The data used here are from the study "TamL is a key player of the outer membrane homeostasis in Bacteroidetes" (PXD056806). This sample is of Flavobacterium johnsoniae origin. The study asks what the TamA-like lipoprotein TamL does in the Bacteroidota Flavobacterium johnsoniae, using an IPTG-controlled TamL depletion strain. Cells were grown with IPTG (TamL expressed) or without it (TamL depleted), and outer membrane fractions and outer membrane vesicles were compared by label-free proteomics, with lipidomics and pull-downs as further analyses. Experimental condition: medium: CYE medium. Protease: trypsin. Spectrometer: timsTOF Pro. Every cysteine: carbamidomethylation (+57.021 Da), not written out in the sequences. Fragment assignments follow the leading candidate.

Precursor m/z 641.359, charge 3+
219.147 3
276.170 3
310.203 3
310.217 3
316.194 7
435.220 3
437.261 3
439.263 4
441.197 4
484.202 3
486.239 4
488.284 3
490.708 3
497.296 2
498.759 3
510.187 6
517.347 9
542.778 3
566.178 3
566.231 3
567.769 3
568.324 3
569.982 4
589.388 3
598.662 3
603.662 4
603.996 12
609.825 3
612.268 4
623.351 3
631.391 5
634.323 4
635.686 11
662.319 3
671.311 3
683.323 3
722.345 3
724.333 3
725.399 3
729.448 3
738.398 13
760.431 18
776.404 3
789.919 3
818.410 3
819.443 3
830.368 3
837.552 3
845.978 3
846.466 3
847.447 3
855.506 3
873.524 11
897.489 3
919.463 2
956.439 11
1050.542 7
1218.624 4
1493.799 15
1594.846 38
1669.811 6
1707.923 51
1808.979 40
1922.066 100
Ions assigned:
| m/z | ion |
|---|---|
| 517.347 | y4 |
| 631.391 | y5 +N |
| 316.194 | y5++ |
| 760.431 | y6 +E |
| 873.524 | y7 +L |
| 437.261 | y7++ |
| 1218.624 | y10 +DET |
| 609.825 | y10++ |
| 1493.799 | y12 +FK |
| 1594.846 | y13 +T |
| 1707.923 | y14 +I |
| 569.982 | y14+++ |
| 1808.979 | y15 +T |
| 603.662 | y15+++ |
| 855.506 | y7-H2O |
| 738.398 | y12-H2O++ |
| 310.217 | b3-H2O |
| 635.686 | prec-NH3+++ |
| 1922.066 | prec |
| 276.170 | int(FK) |
Peptide: ITITFKDETLENTIKR
Est. probability: 0.99
Modifications: none
Monoisotopic mass: 1921.0520 Da
Protein match: TonB-dependent receptor, plug (Fjoh_1438, A5FJZ8)
Organism: Flavobacterium johnsoniae
Neutral mass: 1921.055 Da
Order not shown by the fragments: F5-K6, D7-T9, T13-R16